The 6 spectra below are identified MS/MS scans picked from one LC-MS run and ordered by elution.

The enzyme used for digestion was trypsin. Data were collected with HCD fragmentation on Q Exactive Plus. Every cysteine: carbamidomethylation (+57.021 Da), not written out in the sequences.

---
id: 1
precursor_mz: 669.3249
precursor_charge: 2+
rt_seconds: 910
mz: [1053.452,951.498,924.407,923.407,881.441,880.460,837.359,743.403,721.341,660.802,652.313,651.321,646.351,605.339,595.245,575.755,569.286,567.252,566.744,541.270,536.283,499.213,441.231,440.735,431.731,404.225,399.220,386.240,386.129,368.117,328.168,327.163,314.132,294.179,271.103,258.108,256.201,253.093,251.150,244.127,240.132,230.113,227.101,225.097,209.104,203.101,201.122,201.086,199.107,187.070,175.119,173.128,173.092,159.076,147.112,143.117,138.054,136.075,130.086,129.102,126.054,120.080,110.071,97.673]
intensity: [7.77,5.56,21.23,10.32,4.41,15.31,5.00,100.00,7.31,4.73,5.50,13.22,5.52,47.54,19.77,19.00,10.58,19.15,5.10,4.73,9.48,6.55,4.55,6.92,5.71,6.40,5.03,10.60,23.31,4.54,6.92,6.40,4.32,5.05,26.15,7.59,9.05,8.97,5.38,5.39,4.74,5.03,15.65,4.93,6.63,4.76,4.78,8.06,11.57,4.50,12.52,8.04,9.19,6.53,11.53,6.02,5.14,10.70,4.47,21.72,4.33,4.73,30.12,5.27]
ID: AEGEAHPIEATGR
Probability: 99%
Theoretical neutral mass: 1336.6371 Da; Error: -1.4 ppm; Intensity explained: 38%
Interpreted peaks:
110.071: immonium H
173.092: a2
175.119: y1
201.086: b2
230.113: a3
258.108: b3
404.225: y4
431.731: y8-H2O^2+
440.735: y8^2+
567.252: a6
569.286: y11^2+
595.245: b6
646.351: y6
743.403: y7
880.460: y8
951.498: y9

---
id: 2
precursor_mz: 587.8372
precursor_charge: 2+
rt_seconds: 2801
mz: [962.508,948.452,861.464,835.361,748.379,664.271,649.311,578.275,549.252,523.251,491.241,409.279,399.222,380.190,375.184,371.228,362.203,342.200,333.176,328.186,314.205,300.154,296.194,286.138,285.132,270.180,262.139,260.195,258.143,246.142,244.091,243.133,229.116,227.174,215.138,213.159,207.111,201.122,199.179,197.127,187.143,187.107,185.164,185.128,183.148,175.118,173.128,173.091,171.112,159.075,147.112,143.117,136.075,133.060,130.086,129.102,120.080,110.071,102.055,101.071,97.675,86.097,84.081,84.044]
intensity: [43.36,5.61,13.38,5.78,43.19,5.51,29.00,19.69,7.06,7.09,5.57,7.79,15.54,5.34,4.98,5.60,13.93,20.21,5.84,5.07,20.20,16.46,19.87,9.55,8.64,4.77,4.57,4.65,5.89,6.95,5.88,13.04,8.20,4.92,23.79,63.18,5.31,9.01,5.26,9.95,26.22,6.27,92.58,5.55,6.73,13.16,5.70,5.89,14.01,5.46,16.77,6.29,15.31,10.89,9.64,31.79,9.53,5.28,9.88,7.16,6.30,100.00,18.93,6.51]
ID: VITIVASESQK
Probability: 99%
Theoretical neutral mass: 1173.6605 Da; Error: -0.6 ppm; Intensity explained: 70%
Interpreted peaks:
84.044: immonium E-H2O
84.081: immonium K-NH3
86.097: immonium L/I
101.071: immonium Q
102.055: immonium E
129.102: y1-H2O
130.086: y1-NH3
143.117: int VA-CO
147.112: y1
159.075: int AS
171.112: int VA
185.164: a2
187.143: int IT-CO
197.127: int IT-H2O
213.159: b2
215.138: int IT
258.143: y2-NH3
296.194: b3-H2O
314.205: b3
362.203: y3
371.228: int IVAS
409.279: b4-H2O
491.241: y4
578.275: y5
649.311: y6
748.379: y7
861.464: y8
962.508: y9

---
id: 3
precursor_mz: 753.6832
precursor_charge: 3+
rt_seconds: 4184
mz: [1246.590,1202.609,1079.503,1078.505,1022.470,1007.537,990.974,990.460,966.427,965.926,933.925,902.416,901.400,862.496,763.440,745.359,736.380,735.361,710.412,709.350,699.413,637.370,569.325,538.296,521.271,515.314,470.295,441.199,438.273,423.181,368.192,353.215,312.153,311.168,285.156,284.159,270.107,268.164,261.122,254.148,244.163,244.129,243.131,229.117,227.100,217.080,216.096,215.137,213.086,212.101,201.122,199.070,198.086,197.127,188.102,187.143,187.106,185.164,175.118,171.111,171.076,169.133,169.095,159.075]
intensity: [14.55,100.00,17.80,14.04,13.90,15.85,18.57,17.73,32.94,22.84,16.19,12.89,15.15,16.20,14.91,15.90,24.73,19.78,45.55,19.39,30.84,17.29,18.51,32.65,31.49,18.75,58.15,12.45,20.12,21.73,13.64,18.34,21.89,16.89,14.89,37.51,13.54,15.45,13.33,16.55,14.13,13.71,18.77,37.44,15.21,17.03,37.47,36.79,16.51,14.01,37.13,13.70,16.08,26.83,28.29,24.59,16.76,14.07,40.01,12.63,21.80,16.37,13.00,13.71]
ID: NTLEDAM(ox)EHPENYPNLTVR
Probability: 90%
Theoretical neutral mass: 2258.0274 Da; Error: +0.2 ppm; Intensity explained: 29%
Interpreted peaks:
175.118: y1
188.102: a2
198.086: b2-H2O
199.070: b2-NH3
216.096: b2
311.168: b3-H2O
312.153: b3-NH3
441.199: b4-NH3
699.413: y6
901.400: y15^2+
933.925: y16-CH4SO^2+
965.926: y16^2+
966.427: y16^2+ isotope
1022.470: y17^2+
1202.609: y10

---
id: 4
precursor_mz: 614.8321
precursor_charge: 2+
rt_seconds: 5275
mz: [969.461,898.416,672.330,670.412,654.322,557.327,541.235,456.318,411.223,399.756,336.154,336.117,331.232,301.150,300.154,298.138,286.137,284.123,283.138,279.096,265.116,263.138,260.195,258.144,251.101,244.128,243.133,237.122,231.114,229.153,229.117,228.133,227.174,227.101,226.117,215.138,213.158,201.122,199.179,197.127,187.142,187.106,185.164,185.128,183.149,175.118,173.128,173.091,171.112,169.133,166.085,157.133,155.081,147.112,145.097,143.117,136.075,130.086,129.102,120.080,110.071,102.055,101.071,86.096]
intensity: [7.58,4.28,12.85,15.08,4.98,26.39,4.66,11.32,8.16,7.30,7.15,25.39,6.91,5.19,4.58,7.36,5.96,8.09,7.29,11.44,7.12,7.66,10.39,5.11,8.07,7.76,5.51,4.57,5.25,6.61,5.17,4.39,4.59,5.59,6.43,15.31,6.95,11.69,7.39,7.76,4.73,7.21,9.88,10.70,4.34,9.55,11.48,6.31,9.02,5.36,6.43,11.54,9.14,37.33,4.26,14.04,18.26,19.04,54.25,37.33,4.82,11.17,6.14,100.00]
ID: (pyro)-QFGDKLPEAIK
Probability: 99%
Theoretical neutral mass: 1227.6499 Da; Error: -0.2 ppm; Intensity explained: 57%
Interpreted peaks:
86.096: immonium L/I
101.071: immonium Q
102.055: immonium E
120.080: immonium F
129.102: y1-H2O
130.086: y1-NH3
147.112: y1
157.133: int AI-CO
185.128: int AI
227.101: int PE
231.114: a2
244.128: int DK
260.195: y2
298.138: int PEA
301.150: int GDK
331.232: y3
399.756: y7^2+
411.223: int LPEA
541.235: b5-H2O
557.327: y5
654.322: b6-H2O
670.412: y6
672.330: b6
969.461: b9

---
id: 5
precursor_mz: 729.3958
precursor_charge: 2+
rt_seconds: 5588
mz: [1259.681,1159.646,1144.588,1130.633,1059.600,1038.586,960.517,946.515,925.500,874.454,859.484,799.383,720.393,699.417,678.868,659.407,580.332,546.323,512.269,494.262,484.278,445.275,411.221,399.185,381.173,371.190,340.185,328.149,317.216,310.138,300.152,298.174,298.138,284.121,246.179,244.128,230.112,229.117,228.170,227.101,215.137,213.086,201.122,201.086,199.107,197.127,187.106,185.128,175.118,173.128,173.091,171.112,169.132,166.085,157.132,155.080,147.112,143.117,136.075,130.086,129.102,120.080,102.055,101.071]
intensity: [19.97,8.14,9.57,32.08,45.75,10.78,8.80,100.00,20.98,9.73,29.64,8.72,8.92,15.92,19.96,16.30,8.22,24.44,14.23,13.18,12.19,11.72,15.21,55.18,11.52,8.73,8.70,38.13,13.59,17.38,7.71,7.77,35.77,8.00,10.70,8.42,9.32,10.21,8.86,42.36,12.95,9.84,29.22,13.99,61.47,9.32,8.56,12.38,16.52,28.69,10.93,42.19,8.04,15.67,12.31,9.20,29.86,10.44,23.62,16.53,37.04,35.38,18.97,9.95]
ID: TVLGNVEEGVAEIK
Probability: 90%
Theoretical neutral mass: 1456.7773 Da; Error: -0.2 ppm; Intensity explained: 17%
Interpreted peaks:
102.055: immonium E
129.102: y1-H2O
130.086: y1-NH3
147.112: y1
173.128: a2
201.122: b2
678.868: y13^2+
720.393: precursor-H2O^2+
874.454: y8
1144.588: y11

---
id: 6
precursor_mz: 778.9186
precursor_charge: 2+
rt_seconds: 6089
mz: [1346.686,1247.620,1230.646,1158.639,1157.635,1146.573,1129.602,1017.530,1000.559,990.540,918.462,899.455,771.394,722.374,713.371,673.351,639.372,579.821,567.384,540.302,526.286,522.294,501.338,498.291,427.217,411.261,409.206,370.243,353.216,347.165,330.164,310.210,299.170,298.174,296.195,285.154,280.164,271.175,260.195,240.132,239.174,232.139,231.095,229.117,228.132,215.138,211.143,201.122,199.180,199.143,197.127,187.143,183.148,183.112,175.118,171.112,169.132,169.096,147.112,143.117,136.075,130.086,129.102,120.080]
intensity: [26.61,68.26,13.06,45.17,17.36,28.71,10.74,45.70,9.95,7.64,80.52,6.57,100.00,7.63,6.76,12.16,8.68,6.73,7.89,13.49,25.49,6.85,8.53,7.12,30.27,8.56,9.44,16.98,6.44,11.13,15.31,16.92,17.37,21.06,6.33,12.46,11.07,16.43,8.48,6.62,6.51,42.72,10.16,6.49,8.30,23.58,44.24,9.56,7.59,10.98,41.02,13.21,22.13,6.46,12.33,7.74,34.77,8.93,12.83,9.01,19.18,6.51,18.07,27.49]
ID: IPVTEVFPVVEDGR
Probability: 99%
Theoretical neutral mass: 1555.8246 Da; Error: -1.3 ppm; Intensity explained: 69%
Interpreted peaks:
120.080: immonium F
169.132: int PV-CO
175.118: y1
183.112: int VT-H2O
183.148: a2
197.127: int PV
199.143: int VV
201.122: int VT
211.143: b2
229.117: int EV
231.095: int TE
232.139: y2
280.164: int PVT-H2O
296.195: int PVV
298.174: int PVT
310.210: b3
330.164: int VTE
347.165: y3
411.261: b4
427.217: int PVTE
522.294: b5-H2O
526.286: int PVTEV
540.302: b5
639.372: b6
673.351: int PVTEVF
713.371: y13-H2O^2+
722.374: y13^2+
771.394: y7
918.462: y8
1017.530: y9
1146.573: y10
1247.620: y11
1346.686: y12